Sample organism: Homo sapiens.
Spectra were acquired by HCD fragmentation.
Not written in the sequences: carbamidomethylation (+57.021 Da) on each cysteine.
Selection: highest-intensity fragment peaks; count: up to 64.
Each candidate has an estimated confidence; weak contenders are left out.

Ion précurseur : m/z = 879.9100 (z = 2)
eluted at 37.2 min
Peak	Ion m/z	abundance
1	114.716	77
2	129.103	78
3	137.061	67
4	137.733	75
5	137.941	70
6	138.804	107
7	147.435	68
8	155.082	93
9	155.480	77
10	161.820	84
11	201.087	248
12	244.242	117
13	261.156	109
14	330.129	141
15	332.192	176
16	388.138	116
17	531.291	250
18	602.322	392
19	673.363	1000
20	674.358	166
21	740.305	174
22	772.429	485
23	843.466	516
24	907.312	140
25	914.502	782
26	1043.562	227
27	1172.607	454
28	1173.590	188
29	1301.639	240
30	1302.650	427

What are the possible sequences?
GAAEEEEEAAVAAAGAAGGK (0.99)

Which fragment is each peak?
129.103: y1-H2O; 201.087: AE internal; 261.156: y3; 330.129: AEE internal; 332.192: y4; 388.138: EEE internal; 531.291: y7; 602.322: y8; 673.363: y9; 772.429: y10; 843.466: y11; 914.502: y12; 1043.562: y13; 1172.607: y14; 1301.639: y15

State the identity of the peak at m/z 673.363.
Peak at m/z 673.363, assigned y9: the last 9 residues (AAAGAAGGK), charge 1+.

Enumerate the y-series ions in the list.
y3, y4, y7, y8, y9, y10, y11, y12, y13, y14 and y15.